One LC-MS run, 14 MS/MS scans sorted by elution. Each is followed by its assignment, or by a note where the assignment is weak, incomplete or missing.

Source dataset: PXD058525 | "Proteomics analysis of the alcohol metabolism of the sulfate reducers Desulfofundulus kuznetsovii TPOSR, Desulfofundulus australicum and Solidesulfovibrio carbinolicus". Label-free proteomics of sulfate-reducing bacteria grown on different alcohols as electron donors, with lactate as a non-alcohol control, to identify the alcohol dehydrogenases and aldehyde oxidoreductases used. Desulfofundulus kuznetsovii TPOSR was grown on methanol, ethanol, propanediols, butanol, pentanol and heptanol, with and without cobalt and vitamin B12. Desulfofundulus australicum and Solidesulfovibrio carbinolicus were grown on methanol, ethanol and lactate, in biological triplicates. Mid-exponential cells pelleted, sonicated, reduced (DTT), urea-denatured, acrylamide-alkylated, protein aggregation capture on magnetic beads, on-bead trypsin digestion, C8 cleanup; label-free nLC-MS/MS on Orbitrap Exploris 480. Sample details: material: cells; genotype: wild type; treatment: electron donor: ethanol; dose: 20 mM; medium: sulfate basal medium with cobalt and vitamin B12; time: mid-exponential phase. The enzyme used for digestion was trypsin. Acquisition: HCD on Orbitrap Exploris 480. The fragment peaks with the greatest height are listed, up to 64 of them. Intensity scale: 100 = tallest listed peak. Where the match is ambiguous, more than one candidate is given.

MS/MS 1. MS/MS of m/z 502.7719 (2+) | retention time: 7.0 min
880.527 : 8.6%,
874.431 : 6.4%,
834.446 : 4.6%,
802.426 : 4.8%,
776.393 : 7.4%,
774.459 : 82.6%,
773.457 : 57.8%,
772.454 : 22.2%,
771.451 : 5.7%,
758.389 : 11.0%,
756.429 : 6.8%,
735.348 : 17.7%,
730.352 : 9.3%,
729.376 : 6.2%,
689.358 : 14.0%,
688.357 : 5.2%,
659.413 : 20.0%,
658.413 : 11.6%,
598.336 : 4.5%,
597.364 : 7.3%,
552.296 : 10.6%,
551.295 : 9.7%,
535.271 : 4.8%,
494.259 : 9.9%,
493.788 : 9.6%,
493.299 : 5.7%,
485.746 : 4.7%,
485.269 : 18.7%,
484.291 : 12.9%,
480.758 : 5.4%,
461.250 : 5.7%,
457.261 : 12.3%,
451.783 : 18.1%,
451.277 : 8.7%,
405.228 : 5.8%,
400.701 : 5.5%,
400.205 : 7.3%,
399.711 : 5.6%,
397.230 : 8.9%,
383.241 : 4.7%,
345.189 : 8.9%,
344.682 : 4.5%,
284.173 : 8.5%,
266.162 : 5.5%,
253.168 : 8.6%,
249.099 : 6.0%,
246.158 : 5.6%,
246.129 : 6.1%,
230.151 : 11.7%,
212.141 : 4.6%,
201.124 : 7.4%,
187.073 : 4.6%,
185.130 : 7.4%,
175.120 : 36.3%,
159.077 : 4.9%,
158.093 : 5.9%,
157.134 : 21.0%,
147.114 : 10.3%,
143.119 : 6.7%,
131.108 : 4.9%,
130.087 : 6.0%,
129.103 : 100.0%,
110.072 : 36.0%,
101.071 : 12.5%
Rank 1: LRAEQMTR
Posterior probability: 0.90
Lower-ranked matches: none close
Molecular formula: C40H73N15O13S
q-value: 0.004
Order not fixed by the main ion series: L1-R2, A3-E4
Fragment ions: 175.120 (y1); 535.271 (y4); 735.348 (y6); 598.336 (b5); 729.376 (b6); 158.093 (y1-NH3); 874.431 (y7-NH3); 253.168 (b2-NH3); 494.259 (precursor-NH3++); 101.071 (imm. Q)

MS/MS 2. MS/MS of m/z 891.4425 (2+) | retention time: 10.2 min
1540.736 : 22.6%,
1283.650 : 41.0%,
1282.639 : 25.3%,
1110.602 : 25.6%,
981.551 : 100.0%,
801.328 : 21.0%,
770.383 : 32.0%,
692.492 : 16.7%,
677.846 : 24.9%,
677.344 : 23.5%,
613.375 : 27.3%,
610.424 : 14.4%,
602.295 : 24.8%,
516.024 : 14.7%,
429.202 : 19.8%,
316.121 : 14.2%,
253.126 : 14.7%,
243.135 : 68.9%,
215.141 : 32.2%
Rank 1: IEADAGDEPAAERPAAAK
Posterior probability: 0.90
Lower-ranked matches: none close
Molecular formula: C74H120N22O29
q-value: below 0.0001
Order not fixed by the main ion series: I1-E2, A3-D4, G6-D7, P9-E12, R13-K18
Fragment ions: 613.375 (y6); 981.551 (y10); 1110.602 (y11); 1282.639 (y13); 677.344 (y14++); 770.383 (y16++); 243.135 (b2); 429.202 (b4); 801.328 (b8); 215.141 (a2); 677.846 (y14++ 13C)

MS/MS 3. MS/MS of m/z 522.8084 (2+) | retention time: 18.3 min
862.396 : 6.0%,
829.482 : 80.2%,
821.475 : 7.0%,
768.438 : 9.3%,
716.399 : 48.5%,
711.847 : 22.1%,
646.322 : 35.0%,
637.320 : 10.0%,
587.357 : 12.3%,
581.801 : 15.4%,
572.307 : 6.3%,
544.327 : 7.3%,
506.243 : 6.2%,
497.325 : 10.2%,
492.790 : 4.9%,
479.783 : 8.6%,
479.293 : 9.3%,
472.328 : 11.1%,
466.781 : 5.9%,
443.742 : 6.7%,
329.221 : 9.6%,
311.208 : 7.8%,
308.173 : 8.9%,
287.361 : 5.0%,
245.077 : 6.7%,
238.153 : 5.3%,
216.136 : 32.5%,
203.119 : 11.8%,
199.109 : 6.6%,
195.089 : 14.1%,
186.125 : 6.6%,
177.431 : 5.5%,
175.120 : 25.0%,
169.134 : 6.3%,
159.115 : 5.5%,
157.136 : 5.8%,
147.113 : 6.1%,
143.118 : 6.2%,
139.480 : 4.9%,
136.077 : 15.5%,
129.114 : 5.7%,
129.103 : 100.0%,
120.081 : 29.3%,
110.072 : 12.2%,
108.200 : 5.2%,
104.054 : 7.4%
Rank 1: SKIEDIIAR
Posterior probability: 0.99
Lower-ranked matches: none close
Molecular formula: C45H81N13O15
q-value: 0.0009
Order not fixed by the main ion series: I6-A8
Fragment ions: 175.120 (y1); 472.328 (y4); 587.357 (y5); 716.399 (y6); 829.482 (y7); 479.293 (y8++); 216.136 (b2); 329.221 (b3); 199.109 (b2-NH3); 311.208 (b3-H2O); 129.114 (imm. R)

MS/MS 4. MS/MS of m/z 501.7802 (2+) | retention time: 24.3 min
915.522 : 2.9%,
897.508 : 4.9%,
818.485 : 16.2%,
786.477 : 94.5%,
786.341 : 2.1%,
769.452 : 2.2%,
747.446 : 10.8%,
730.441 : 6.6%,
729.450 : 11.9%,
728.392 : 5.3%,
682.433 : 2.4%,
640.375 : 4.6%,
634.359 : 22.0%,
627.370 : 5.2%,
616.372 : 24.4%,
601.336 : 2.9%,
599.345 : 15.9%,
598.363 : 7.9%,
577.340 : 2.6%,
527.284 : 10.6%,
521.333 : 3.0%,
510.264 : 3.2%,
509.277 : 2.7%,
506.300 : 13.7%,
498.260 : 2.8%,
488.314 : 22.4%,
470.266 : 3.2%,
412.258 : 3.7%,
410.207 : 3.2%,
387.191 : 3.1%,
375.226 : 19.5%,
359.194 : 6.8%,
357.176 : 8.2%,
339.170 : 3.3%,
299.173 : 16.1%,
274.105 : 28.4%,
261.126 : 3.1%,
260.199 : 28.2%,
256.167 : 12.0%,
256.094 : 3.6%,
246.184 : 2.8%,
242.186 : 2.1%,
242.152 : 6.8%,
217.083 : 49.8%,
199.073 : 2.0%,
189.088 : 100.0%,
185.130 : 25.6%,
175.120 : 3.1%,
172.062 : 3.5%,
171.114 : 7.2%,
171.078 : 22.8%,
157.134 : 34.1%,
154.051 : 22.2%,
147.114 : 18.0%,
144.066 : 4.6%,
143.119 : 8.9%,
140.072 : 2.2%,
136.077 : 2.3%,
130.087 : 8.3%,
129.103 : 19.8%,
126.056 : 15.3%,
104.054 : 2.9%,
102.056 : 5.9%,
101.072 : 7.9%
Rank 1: SEGLQLDLK
Posterior probability: 0.99
Lower-ranked matches: none close
Molecular formula: C43H75N11O16
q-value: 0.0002
Order not fixed by the main ion series: none
Fragment ions: 147.114 (y1); 260.199 (y2); 375.226 (y3); 488.314 (y4); 616.372 (y5); 729.450 (y6); 786.477 (y7); 915.522 (y8); 217.083 (b2); 274.105 (b3); 387.191 (b4); 129.103 (y1-H2O); 130.087 (y1-NH3); 242.186 (y2-H2O); 598.363 (y5-H2O); 599.345 (y5-NH3); 769.452 (y7-NH3); 897.508 (y8-H2O); 199.073 (b2-H2O); 256.094 (b3-H2O); 189.088 (a2); 359.194 (a4); 143.119 (int. GL-CO); 171.114 (int. GL); 242.152 (int. LQ); 299.173 (int. GLQ); 412.258 (int. GLQL); 470.266 (int. LQLD); 101.072 (imm. Q); 102.056 (imm. E)
Probable co-eluting peptide: ALALGAPYVK (2+), giving 185.130 (b2); 246.184 (y2); 256.167 (b3); 506.300 (y4); 577.340 (y5); 634.359 (y6); 747.446 (y7); 818.485 (y8)

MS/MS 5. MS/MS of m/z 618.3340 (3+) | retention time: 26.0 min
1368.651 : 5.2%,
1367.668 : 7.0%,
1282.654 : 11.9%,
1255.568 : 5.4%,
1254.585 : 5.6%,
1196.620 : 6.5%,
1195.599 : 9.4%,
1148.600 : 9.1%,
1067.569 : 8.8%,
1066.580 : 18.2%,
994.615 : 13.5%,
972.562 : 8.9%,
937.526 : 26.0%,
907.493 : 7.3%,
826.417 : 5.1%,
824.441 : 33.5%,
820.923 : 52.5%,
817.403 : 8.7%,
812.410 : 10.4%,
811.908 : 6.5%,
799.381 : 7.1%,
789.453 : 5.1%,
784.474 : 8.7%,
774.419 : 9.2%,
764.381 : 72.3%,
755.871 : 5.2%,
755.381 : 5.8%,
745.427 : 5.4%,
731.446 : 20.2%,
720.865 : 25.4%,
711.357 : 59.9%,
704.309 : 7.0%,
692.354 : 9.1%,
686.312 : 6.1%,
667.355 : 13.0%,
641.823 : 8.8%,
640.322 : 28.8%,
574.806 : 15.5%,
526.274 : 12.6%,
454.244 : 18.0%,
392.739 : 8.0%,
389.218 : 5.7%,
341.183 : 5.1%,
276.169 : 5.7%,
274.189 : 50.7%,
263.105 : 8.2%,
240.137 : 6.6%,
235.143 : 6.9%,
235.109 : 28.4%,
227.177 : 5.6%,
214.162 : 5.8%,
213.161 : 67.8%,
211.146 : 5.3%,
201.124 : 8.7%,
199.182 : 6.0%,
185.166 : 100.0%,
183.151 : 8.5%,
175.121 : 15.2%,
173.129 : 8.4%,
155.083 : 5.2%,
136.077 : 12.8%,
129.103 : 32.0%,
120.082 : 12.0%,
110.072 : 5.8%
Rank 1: VLLSGTSEELLANHDVR
Posterior probability: 0.99
Lower-ranked matches: none close
Molecular formula: C79H133N23O28
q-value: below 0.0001
Order not fixed by the main ion series: V1-L2
Fragment ions: 175.121 (y1); 274.189 (y2); 389.218 (y3); 526.274 (y4); 640.322 (y5); 711.357 (y6); 824.441 (y7); 937.526 (y8); 1066.580 (y9); 1195.599 (y10); 1282.654 (y11); 641.823 (y11++); 692.354 (y12++); 720.865 (y13++); 764.381 (y14++); 820.923 (y15++); 213.161 (b2); 755.381 (y14-H2O++); 755.871 (y14-NH3++); 811.908 (y15-H2O++); 812.410 (y15-NH3++); 185.166 (a2); 173.129 (int. LS-CO); 199.182 (int. LL-CO); 201.124 (int. LS); 227.177 (int. LL); 110.072 (imm. H)

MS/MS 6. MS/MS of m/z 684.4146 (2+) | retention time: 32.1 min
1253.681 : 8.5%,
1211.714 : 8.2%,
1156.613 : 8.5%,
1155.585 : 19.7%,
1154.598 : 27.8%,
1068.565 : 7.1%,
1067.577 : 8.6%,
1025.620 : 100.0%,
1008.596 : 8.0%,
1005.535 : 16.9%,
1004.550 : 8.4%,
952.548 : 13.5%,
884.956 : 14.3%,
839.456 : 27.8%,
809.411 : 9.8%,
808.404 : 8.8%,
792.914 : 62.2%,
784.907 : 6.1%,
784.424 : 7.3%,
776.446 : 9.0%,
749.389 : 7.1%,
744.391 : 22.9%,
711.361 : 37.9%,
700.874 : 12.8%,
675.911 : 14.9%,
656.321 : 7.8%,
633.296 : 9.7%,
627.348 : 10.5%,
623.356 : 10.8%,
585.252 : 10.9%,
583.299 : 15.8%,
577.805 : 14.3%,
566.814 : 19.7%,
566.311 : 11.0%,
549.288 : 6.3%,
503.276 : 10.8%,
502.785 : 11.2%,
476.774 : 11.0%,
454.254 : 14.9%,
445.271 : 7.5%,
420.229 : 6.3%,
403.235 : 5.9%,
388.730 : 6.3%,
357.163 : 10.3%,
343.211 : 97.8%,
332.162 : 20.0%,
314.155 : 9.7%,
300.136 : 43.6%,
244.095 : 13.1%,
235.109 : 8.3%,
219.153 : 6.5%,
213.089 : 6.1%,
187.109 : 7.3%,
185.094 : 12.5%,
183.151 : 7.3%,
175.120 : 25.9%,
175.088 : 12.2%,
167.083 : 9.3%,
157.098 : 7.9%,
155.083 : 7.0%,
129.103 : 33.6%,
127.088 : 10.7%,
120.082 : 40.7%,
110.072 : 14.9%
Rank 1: RFLPILGIDPAR
Posterior probability: 0.80
Lower-ranked matches: other, 0.20
Fragment ions: 175.120 (y1); 343.211 (y3); 1211.714 (y11); 1025.620 (b9); 1008.596 (b9-NH3); 675.911 (precursor-NH3++); 120.082 (imm. F)

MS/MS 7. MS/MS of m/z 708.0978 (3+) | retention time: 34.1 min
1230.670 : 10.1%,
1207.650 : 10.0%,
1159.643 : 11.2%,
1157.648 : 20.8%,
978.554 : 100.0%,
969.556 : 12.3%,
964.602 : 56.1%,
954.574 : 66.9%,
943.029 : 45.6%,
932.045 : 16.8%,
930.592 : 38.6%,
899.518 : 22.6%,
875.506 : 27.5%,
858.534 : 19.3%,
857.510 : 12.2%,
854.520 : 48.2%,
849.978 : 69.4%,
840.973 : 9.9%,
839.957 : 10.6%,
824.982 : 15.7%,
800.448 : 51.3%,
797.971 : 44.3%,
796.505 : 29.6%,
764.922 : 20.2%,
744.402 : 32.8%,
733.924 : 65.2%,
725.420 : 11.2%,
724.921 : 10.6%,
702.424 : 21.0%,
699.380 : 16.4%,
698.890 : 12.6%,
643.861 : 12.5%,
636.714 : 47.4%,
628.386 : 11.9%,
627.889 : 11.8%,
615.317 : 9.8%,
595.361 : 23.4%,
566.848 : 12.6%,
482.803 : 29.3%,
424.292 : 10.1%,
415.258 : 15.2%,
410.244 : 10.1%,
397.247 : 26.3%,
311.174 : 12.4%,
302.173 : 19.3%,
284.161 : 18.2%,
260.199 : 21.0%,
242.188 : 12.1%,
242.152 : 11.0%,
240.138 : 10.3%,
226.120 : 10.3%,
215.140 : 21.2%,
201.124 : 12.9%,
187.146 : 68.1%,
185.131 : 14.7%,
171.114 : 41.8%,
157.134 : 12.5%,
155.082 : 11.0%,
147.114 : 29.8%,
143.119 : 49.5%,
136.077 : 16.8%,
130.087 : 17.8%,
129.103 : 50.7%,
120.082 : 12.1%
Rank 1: TLSIIKPDAVERNLAGAILK
Posterior probability: 0.90
Lower-ranked matches: none close
Molecular formula: C95H168N26O28
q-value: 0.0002
Order not fixed by the main ion series: T1-L2, P7-D8, A9-A17
Fragment ions: 147.114 (y1); 260.199 (y2); 187.146 (y3++); 627.889 (y12++); 733.924 (y14++); 797.971 (y15++); 854.520 (y16++); 954.574 (y18++); 636.714 (y18+++); 215.140 (b2); 302.173 (b3); 415.258 (b4); 875.506 (b17++); 932.045 (b18++); 129.103 (y1-H2O); 130.087 (y1-NH3); 242.188 (y2-H2O); 724.921 (y14-H2O++); 284.161 (b3-H2O); 397.247 (b4-H2O); 702.424 (precursor-NH3+++); 242.152 (int. LAG); 628.386 (y12++ 13C); 725.420 (y14-H2O++ 13C)

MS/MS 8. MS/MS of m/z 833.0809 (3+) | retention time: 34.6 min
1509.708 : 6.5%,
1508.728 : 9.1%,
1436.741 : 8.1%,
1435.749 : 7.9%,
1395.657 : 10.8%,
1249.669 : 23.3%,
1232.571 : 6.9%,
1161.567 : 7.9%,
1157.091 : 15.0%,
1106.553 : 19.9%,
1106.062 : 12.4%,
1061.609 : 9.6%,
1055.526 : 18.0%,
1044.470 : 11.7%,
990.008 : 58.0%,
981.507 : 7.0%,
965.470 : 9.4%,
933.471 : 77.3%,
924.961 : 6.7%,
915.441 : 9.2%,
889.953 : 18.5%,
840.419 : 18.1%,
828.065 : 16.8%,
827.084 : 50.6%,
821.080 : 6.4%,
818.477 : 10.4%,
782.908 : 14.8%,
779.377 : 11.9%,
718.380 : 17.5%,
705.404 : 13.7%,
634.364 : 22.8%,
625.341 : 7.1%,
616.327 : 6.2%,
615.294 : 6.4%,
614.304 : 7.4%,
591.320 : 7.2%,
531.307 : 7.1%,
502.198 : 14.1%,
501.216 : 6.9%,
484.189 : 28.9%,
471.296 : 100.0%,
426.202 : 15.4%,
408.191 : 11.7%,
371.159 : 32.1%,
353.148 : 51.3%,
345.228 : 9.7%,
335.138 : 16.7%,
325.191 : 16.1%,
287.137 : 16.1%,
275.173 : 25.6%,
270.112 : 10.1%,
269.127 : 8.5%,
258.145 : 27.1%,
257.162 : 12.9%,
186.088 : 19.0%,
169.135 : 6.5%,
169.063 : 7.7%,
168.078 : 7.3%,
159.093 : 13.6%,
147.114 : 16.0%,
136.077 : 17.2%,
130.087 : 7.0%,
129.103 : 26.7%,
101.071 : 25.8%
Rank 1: QGTTMLSVDEWGMKDLAYPVQK
Posterior probability: 0.99
Lower-ranked matches: none close
Molecular formula: C110H173N27O35S2
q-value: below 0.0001
Order not fixed by the main ion series: Q1-G2, G12-M13, K14-D15, P19-V20
Fragment ions: 147.114 (y1); 275.173 (y2); 471.296 (y4); 634.364 (y5); 705.404 (y6); 818.477 (y7); 1061.609 (y9); 531.307 (y9++); 1249.669 (y11); 625.341 (y11++); 1435.749 (y12); 718.380 (y12++); 782.908 (y13++); 840.419 (y14++); 889.953 (y15++); 933.471 (y16++); 990.008 (y17++); 1055.526 (y18++); 1106.062 (y19++); 186.088 (b2); 287.137 (b3); 129.103 (y1-H2O); 130.087 (y1-NH3); 257.162 (y2-H2O); 258.145 (y2-NH3); 616.327 (y11-H2O++); 924.961 (y16-NH3++); 981.507 (y17-NH3++); 168.078 (b2-H2O); 169.063 (b2-NH3); 269.127 (b3-H2O); 270.112 (b3-NH3); 371.159 (b4-NH3); 501.216 (b5-H2O); 502.198 (b5-NH3); 614.304 (b6-H2O); 615.294 (b6-NH3); 915.441 (b9-H2O); 1044.470 (b10-H2O); 101.071 (a1); 827.084 (precursor-H2O+++); 325.191 (int. PVQ); 136.077 (imm. Y); 159.093 (imm. W); 1436.741 (y12 13C)

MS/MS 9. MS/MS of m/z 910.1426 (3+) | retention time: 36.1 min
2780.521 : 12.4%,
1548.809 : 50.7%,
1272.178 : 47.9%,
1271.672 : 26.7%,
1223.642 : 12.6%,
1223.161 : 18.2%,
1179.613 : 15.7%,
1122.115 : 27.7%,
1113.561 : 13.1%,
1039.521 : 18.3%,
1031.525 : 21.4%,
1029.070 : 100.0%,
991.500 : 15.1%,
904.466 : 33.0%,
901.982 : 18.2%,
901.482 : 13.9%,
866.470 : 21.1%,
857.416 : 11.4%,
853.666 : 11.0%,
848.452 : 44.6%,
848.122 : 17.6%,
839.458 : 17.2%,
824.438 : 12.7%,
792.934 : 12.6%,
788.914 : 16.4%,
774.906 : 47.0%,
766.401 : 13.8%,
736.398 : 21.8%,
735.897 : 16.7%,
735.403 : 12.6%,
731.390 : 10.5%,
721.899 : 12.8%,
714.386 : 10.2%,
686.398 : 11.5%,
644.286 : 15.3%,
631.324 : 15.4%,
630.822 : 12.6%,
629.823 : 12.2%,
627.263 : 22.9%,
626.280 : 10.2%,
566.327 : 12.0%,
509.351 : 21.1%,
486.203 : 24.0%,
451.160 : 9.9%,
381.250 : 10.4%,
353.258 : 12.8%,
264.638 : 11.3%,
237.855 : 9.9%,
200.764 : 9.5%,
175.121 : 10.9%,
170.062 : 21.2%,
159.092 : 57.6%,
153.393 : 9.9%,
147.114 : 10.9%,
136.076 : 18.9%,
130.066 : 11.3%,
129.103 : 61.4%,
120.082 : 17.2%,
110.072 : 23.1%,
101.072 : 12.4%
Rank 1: WPSDWPGLLKPALDIQETDKQYK
Posterior probability: 0.90
Lower-ranked matches: none close
Molecular formula: C127H190N30O37
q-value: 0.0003
Order not fixed by the main ion series: P6-K10, P11-L13, Q16-D19, K20-Y22
Fragment ions: 147.114 (y1); 566.327 (y4); 1039.521 (y8); 1548.809 (y13); 774.906 (y13++); 1029.070 (y18++); 1122.115 (y19++); 1179.613 (y20++); 1223.161 (y21++); 1271.672 (y22++); 848.122 (y22+++); 486.203 (b4); 731.390 (b13++); 788.914 (b14++); 129.103 (y1-H2O); 766.401 (y13-NH3++); 630.822 (b11-NH3++); 904.466 (precursor-NH3+++); 381.250 (int. PGLL); 509.351 (int. PGLLK); 101.072 (imm. Q); 136.076 (imm. Y); 159.092 (imm. W); 631.324 (b11-NH3++ 13C); 848.452 (y22+++ 13C); 1272.178 (y22++ 13C)

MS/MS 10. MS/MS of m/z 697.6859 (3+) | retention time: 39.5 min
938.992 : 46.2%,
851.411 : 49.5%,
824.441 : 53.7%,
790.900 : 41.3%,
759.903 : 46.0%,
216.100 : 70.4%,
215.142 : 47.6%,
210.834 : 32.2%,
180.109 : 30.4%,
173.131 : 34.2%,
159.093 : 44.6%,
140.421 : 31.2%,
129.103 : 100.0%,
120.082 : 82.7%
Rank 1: SQEDLASFFEISKDAIYK
Posterior probability: 0.60
Lower-ranked matches: other, 0.40
Fragment ions: 824.441 (y7); 759.903 (y13++); 216.100 (b2); 129.103 (y1-H2O); 120.082 (imm. F)

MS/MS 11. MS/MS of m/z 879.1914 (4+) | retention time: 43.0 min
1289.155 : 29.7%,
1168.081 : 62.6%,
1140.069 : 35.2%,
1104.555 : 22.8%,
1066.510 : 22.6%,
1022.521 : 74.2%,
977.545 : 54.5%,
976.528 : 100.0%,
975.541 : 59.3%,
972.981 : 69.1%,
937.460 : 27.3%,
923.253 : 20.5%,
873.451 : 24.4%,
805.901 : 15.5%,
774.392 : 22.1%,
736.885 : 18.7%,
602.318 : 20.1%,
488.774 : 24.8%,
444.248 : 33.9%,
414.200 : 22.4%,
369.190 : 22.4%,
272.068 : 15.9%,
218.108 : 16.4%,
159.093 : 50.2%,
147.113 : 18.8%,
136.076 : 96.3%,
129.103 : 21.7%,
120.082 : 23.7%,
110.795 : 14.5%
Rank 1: RPDLVDMIIFRENTEDVYAGIEYATGTPEAK
Posterior probability: 0.90
Lower-ranked matches: none close
Molecular formula: C155H241N39O52S
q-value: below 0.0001
Order not fixed by the main ion series: R1-D3, L4-D16, Y18-G20, A24-T25, G26-T27, P28-A30
Fragment ions: 147.113 (y1); 444.248 (y4); 602.318 (y6); 774.392 (y8); 937.460 (y9); 1066.510 (y10); 369.190 (b3); 972.981 (b16++); 1022.521 (b17++); 1168.081 (b20++); 1289.155 (b22++); 129.103 (y1-H2O); 120.082 (imm. F); 136.076 (imm. Y)

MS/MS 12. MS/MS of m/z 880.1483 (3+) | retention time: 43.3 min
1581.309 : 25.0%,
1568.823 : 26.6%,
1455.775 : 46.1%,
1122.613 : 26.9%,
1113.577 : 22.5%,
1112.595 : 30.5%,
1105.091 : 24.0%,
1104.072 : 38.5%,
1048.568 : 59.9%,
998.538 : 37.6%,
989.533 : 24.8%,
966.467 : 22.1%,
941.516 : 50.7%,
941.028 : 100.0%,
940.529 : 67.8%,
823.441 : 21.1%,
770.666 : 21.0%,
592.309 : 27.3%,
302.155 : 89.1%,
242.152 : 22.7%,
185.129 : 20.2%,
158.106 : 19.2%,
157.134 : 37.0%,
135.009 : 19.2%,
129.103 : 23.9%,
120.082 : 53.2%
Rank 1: GMLLQTDPTIIYGLGEKFTGNLTR
Posterior probability: 0.90
Lower-ranked matches: none close
Molecular formula: C118H192N30O36S
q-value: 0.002
Order not fixed by the main ion series: G1-L3, T6-D7, P8-I11, Y12-L14, G15-F18, T19-R24
Fragment ions: 1122.613 (y10); 1455.775 (y13); 940.529 (y17++); 1048.568 (y19++); 1112.595 (y20++); 302.155 (b3); 989.533 (b18++); 242.152 (int. LQ); 120.082 (imm. F); 941.028 (y17++ 13C)

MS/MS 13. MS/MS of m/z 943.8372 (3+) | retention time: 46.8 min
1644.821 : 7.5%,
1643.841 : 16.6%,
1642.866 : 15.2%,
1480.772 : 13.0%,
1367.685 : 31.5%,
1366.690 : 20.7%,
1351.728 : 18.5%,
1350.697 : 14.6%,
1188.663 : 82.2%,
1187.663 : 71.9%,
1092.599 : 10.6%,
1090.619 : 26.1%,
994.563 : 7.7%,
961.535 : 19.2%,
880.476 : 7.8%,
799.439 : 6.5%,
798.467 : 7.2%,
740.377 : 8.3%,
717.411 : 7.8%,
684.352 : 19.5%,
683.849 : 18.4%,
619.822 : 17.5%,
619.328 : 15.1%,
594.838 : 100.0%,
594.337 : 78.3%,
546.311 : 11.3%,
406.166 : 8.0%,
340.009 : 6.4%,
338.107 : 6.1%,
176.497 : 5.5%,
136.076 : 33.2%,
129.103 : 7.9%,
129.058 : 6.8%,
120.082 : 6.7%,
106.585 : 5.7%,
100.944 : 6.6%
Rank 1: VLRPGGAFYFEEIYPPLYANPLFR
Posterior probability: 0.90
Lower-ranked matches: none close
Molecular formula: C139H197N31O33
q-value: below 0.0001
Order not fixed by the main ion series: V1-F8, F10-E11, I13-Y14, P16-L17, A19-R24
Fragment ions: 717.411 (y6); 880.476 (y7); 1090.619 (y9); 1187.663 (y10); 594.337 (y10++); 798.467 (b8); 961.535 (b9); 619.328 (b11++); 1366.690 (b12); 683.849 (b12++); 406.166 (int. FEE); 120.082 (imm. F); 136.076 (imm. Y); 594.838 (y10++ 13C); 684.352 (b12++ 13C); 1188.663 (y10 13C); 1367.685 (b12 13C)

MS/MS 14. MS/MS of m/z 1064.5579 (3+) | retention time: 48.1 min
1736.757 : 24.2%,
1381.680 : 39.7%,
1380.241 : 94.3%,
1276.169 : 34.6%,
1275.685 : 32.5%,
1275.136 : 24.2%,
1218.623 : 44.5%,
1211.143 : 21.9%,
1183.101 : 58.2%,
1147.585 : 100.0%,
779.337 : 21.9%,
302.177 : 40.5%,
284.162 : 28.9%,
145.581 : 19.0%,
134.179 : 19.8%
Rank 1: TLSMPILAAPMTGVLYNMGGRLPENEFIR
Posterior probability: 0.60
Lower-ranked matches: other, 0.40
Fragment ions: 1147.585 (y20++); 1183.101 (y21++); 1218.623 (y22++); 1380.241 (y25++); 302.177 (b3); 284.162 (b3-H2O)